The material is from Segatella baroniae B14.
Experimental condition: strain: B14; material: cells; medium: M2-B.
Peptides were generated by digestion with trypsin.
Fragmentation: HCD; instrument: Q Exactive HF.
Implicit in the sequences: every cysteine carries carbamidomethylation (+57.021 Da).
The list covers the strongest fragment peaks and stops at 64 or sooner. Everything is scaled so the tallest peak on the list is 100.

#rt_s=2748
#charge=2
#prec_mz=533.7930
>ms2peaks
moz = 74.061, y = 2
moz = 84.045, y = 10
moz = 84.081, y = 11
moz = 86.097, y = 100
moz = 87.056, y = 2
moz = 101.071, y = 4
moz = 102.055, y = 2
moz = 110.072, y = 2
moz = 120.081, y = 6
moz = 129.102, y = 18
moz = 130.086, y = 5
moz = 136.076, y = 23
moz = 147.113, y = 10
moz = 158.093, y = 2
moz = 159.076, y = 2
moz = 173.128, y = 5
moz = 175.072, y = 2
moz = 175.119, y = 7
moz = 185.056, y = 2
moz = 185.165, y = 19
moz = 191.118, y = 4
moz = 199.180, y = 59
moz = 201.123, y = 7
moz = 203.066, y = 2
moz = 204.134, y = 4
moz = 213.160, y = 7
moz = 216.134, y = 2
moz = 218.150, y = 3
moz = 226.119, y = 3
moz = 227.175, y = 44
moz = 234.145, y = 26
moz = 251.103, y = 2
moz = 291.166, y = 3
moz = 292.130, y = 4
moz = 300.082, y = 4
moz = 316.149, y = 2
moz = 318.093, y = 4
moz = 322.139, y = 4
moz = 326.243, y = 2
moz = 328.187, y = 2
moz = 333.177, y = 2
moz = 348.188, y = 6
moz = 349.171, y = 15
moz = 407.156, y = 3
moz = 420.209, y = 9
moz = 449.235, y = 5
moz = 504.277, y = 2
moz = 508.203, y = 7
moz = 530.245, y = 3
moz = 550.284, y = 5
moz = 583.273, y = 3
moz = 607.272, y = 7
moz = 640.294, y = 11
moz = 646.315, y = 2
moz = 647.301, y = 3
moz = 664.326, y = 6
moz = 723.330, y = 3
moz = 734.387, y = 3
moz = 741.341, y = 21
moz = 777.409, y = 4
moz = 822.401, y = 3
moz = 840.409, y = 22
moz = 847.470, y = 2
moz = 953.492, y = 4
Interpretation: ILVTGYADSK, probability 0.99
Modified residues: none
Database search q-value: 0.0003
Protein match: Putative immunoreactive 42kD antigen PG33 (PBR_2058, D8DWM4)
Residues: 316-325
Organism: Segatella baroniae
Measured neutral mass: 1065.571 Da
Peak annotations:
74.061	imm T
84.081	imm K-17
86.097	imm L/I
129.102	y1-18
130.086	y1-17
136.076	imm Y
147.113	y1
159.076	int(TG)
173.128	int(VT-28)
175.072	int(DS-28)
185.056	int(DS-18)
185.165	int(LV-28)
199.180	a2
201.123	int(VT)
203.066	int(DS)
213.160	int(LV)
216.134	y2-18
227.175	b2
234.145	y2
292.130	int(GYA)
322.139	int(TGY)
326.243	b3
349.171	y3
407.156	int(GYAD)
420.209	y4
583.273	y5
640.294	y6
723.330	y7-18
741.341	y7
822.401	y8-18
840.409	y8
953.492	y9